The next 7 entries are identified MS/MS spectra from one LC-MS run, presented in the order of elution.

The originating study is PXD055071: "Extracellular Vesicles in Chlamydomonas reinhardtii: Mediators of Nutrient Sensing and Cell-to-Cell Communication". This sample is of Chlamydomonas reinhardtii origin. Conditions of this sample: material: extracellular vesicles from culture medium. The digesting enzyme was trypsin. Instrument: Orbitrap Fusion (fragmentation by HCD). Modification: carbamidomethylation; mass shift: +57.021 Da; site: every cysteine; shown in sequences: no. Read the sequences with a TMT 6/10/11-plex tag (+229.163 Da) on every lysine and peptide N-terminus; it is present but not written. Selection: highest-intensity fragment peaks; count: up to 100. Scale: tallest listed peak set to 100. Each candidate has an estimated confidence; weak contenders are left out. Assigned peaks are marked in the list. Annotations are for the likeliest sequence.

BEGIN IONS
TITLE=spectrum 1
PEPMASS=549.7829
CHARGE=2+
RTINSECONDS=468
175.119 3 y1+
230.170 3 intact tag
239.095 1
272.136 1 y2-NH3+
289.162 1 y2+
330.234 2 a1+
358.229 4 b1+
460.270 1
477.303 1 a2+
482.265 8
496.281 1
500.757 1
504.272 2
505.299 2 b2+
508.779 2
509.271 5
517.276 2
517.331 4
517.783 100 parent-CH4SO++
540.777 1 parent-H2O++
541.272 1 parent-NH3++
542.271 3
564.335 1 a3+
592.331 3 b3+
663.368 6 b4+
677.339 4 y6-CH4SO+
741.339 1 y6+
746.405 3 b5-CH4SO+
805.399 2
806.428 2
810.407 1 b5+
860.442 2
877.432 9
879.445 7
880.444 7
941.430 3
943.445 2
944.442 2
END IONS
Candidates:
  QFSAM[+15.9949]NR (confidence 90%)

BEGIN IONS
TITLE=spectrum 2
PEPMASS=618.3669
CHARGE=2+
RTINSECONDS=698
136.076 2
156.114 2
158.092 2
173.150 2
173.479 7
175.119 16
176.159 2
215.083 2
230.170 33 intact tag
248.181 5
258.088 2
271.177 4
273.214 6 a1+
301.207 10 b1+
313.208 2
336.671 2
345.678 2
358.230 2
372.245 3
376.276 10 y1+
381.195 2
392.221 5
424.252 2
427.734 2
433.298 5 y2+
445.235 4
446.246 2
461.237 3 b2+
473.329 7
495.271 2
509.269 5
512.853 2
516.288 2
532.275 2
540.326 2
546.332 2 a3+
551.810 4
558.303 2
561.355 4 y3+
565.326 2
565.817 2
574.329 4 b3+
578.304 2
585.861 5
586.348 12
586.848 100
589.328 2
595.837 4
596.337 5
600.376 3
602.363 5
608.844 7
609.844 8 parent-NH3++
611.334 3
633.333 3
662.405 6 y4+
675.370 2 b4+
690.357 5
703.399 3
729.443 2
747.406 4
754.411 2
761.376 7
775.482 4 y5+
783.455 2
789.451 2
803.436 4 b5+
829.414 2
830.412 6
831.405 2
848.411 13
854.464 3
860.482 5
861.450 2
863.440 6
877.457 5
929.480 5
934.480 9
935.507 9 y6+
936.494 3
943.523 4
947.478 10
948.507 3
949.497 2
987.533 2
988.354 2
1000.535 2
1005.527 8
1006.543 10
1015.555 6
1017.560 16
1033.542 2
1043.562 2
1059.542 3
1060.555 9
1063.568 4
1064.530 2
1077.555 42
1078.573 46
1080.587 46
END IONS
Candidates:
  ACITQGK (confidence 90%)

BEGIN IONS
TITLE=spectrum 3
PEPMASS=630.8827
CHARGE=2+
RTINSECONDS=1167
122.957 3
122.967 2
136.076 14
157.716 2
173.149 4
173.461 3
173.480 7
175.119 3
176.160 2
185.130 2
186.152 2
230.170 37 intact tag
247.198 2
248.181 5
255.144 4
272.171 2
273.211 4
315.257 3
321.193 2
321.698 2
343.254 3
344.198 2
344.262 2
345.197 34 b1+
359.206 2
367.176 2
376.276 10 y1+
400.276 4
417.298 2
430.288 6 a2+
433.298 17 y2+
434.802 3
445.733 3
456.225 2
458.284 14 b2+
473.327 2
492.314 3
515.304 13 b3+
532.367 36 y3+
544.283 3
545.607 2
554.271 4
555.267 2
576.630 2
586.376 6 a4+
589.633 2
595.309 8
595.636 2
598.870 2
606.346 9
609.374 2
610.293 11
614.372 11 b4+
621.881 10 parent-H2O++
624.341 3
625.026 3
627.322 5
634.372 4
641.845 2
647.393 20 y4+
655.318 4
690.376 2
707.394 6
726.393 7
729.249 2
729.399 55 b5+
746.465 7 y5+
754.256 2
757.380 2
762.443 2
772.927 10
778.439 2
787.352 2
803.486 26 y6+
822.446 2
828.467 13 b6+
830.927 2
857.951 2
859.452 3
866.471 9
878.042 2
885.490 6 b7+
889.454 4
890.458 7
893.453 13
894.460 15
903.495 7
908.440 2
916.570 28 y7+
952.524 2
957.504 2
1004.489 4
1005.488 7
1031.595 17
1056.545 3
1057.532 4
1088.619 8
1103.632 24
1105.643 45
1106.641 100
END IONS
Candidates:
  DLGVDVGK (confidence 99%)

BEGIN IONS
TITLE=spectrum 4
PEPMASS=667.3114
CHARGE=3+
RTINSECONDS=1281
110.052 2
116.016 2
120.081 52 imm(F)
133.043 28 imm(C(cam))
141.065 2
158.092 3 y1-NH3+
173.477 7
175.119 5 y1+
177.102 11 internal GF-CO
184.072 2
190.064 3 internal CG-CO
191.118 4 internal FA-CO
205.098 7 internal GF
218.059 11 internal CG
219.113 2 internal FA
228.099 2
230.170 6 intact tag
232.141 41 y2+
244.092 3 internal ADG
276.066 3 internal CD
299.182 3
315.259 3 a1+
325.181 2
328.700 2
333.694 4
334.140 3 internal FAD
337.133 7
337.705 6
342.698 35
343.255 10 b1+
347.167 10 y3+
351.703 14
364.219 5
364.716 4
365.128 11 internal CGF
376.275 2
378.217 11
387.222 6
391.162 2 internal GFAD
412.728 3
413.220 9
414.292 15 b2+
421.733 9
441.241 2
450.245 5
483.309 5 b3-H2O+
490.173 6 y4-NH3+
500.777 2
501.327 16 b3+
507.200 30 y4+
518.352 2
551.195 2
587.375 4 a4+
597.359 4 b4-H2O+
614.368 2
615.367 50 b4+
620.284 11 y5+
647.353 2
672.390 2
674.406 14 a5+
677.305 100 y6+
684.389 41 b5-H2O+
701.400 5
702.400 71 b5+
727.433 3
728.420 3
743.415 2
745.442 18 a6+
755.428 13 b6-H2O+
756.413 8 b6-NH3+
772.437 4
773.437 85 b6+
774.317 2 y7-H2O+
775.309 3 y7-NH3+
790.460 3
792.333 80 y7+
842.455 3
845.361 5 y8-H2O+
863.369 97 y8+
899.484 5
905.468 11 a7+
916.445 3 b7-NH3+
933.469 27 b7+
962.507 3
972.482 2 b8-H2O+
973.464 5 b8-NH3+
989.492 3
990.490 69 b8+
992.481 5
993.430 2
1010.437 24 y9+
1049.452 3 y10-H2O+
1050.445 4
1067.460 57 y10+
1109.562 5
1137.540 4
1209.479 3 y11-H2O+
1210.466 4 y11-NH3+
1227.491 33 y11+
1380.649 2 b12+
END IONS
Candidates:
  LASNSACGFADGLCDGR (confidence 99%)

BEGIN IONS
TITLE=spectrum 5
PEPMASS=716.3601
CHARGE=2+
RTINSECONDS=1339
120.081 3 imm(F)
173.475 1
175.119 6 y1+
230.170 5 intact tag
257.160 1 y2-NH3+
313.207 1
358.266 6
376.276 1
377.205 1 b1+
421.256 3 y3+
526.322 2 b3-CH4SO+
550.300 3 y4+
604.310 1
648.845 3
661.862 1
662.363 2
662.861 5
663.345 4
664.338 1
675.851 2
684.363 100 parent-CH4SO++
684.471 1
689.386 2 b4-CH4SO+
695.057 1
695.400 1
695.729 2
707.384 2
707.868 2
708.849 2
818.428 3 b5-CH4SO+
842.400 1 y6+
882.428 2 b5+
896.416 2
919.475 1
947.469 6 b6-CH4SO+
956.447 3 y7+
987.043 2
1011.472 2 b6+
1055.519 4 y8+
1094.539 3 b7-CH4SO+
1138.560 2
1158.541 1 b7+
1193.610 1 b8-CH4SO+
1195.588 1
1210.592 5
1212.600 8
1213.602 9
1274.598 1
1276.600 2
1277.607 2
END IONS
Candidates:
  M[+15.9949]VNYEEFVR (confidence 90%)

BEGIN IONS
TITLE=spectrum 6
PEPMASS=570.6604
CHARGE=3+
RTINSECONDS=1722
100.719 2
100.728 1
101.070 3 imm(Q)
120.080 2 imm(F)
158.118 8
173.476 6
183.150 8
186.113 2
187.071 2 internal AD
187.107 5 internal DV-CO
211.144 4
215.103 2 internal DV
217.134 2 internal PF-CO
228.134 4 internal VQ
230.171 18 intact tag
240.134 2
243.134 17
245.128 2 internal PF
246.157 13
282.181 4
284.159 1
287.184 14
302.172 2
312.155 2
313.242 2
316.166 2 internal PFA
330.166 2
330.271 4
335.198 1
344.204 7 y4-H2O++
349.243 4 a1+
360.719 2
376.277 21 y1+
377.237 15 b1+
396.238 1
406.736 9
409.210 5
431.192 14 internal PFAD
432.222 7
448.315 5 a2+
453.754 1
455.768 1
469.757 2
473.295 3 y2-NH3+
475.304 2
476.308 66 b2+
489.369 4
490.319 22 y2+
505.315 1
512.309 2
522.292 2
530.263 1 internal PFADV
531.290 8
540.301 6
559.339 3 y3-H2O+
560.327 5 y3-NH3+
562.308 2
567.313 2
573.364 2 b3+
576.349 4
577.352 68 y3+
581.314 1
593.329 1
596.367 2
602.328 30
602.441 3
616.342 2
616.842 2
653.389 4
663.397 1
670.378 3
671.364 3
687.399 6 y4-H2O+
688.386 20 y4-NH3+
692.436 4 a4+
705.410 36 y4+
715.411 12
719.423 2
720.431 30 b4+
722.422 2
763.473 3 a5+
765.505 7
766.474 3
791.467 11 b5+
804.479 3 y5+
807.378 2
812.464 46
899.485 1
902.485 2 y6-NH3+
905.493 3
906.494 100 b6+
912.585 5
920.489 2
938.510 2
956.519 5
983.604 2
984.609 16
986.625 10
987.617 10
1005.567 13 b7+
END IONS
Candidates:
  FVPFADVQSNK (confidence 99%)

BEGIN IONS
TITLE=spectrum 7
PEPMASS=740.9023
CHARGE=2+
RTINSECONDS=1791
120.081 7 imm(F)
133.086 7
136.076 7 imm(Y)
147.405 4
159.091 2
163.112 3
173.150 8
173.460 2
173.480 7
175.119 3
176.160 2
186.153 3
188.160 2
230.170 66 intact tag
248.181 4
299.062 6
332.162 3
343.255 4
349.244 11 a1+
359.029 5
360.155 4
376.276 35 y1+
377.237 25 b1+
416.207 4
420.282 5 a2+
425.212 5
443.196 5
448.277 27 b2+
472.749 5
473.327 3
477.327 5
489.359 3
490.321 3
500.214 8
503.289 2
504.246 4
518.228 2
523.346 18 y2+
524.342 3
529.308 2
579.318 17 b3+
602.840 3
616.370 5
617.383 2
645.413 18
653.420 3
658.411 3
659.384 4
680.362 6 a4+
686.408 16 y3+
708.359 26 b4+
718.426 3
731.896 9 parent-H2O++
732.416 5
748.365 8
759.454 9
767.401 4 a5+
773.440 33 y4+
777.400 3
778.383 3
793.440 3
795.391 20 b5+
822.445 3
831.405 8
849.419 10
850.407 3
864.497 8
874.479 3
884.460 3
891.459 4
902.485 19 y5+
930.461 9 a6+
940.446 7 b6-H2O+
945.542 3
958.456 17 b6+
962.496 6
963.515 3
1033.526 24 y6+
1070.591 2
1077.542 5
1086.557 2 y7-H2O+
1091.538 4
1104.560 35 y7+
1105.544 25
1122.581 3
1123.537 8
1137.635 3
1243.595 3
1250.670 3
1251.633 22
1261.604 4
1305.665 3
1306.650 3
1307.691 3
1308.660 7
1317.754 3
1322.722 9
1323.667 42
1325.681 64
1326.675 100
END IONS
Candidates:
  FAMESYFK (confidence 99%)